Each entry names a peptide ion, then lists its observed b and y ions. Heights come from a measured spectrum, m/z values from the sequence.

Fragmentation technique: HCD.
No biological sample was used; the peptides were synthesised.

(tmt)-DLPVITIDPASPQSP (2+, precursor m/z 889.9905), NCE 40
(116.071 15)[y1] (203.103 16)[y2] (331.161 5)[y3] (345.197 78)[b1] (428.214 20)[y4] (458.281 96)[b2] (515.246 3)[y5] (555.334 35)[b3] (654.402 100)[b4] (767.486 66)[b5]
(868.534 40)[b6] (981.618 9)[b7] (1096.645 51)[b8] (1193.698 2)[b9] (1264.735 2)[b10]

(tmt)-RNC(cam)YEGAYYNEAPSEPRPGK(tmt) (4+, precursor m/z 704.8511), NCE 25
(392.256 100)[y5^2+] (476.729 10)[b5^2+] (525.277 1)[y12^3+] (530.350 6)[y3] (540.758 5)[b7^2+] (548.819 18)[y8^2+] (584.338 33)[y9^2+] (622.290 13)[b8^2+] (648.859 10)[y10^2+] (703.822 12)[b9^2+]
(760.843 7)[b10^2+] (763.018 4)[b17^3+] (787.412 14)[y12^2+] (825.364 27)[b11^2+] (860.883 16)[b12^2+] (868.944 4)[y13^2+] (932.973 8)[y15^2+] (1017.447 69)[b15^2+] (1080.509 2)[b7] (1243.573 3)[b8]

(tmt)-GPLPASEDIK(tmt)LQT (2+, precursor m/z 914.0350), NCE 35
(287.192 52)[b1] (384.244 16)[b2] (497.328 93)[b3] (665.418 24)[b5] (665.874 6)[y10^2+] (718.466 29)[y4] (733.935 100)[b10^2+] (752.450 10)[b6] (790.477 62)[b11^2+] (831.550 55)[y5]
(854.506 75)[b12^2+] (881.493 36)[b7] (946.577 15)[y6] (996.520 84)[b8] (1075.620 5)[y7] (1109.604 23)[b9] (1162.652 20)[y8] (1233.689 9)[y9] (1330.742 92)[y10] (1443.826 5)[y11]
(1540.878 11)[y12]

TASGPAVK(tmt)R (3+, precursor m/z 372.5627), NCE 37
(173.092 35)[b2] (175.119 56)[y1] (266.692 2)[y2^2+] (316.226 6)[y3^2+] (351.745 15)[y4^2+] (400.271 36)[y5^2+] (428.782 37)[y6^2+] (472.298 100)[y7^2+] (507.816 26)[y8^2+] (532.377 2)[y2]
(631.445 4)[y3] (702.482 8)[y4] (799.535 2)[y5]

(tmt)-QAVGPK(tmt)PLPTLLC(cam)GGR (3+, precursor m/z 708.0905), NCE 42
(175.119 29)[y1] (232.140 6)[y2] (289.162 14)[y3] (358.229 92)[b1] (429.266 100)[b2] (449.193 15)[y4] (520.337 76)[b6^2+] (528.334 52)[b3] (562.277 11)[y5] (568.863 8)[b7^2+]
(585.356 32)[b4] (625.405 26)[b8^2+] (675.361 9)[y6] (720.932 1)[y11^2+] (724.456 12)[b10^2+] (769.458 7)[y12^2+] (776.408 6)[y7] (780.997 4)[b11^2+] (797.969 11)[y13^2+] (837.540 3)[b12^2+]
(847.503 4)[y14^2+] (873.461 46)[y8] (883.021 5)[y15^2+] (974.576 2)[b15^2+] (986.545 6)[y9] (1083.598 44)[y10] (1537.909 2)[y12] (1594.930 2)[y13]

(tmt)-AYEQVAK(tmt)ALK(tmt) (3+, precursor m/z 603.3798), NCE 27
(301.207 71)[b1] (376.276 79)[y1] (459.331 50)[y4^2+] (464.271 20)[b2] (489.360 43)[y2] (494.850 100)[y5^2+] (544.384 40)[y6^2+] (560.397 36)[y3] (593.313 28)[b3] (608.413 45)[y7^2+]
(624.871 55)[b7^2+] (660.390 27)[b8^2+] (672.934 18)[y8^2+] (716.932 28)[b9^2+] (721.372 9)[b4] (754.466 43)[y9^2+] (820.440 12)[b5]

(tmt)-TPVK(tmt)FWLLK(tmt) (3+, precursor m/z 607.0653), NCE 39
(331.218 76)[b1] (376.276 44)[y1] (442.802 25)[b4^2+] (489.360 41)[y2] (516.336 25)[b5^2+] (527.339 6)[b3] (602.444 38)[y3] (609.376 36)[b6^2+] (646.928 13)[y6^2+] (665.918 32)[b7^2+]
(696.463 3)[y7^2+] (722.460 14)[b8^2+] (744.989 100)[y8^2+] (788.523 22)[y4] (884.597 1)[b4] (935.592 14)[y5] (1031.665 1)[b5] (1330.829 2)[b7]

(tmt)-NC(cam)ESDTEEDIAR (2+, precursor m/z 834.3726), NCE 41
(175.119 81)[y1] (246.156 14)[y2] (344.213 28)[b1] (359.240 100)[y3] (474.267 21)[y4] (504.244 17)[b2] (603.310 18)[y5] (633.286 24)[b3] (720.318 11)[b4] (732.352 5)[y6]
(833.400 45)[y7] (835.345 50)[b5] (936.393 15)[b6] (948.427 4)[y8] (1035.459 13)[y9] (1065.436 14)[b7] (1164.501 4)[y10] (1194.478 5)[b8] (1309.505 33)[b9] (1324.532 6)[y11]
(1422.589 3)[b10]

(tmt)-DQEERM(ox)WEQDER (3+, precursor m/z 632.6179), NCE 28
(175.119 9)[y1] (304.162 100)[y2] (345.197 6)[b1] (444.225 3)[b5^2+] (547.247 3)[y4] (583.256 3)[y8^2+] (602.298 15)[b3] (647.778 18)[y9^2+] (675.303 3)[b8^2+] (776.328 3)[y11^2+]
(796.846 79)[b10^2+] (861.367 3)[b11^2+] (862.369 3)[y6]

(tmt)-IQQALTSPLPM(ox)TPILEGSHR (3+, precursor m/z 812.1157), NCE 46
(175.119 36)[y1] (312.178 7)[y2] (343.254 40)[b1] (399.210 2)[y3] (454.751 1)[y8^2+] (456.231 32)[y4] (471.313 56)[b2] (585.274 12)[y5] (599.371 89)[b3] (670.409 100)[b4]
(698.358 21)[y6] (783.493 34)[b5] (811.442 7)[y7] (884.540 14)[b6] (908.495 45)[y8] (971.572 8)[b7] (1009.543 8)[y9] (1181.709 1)[b9]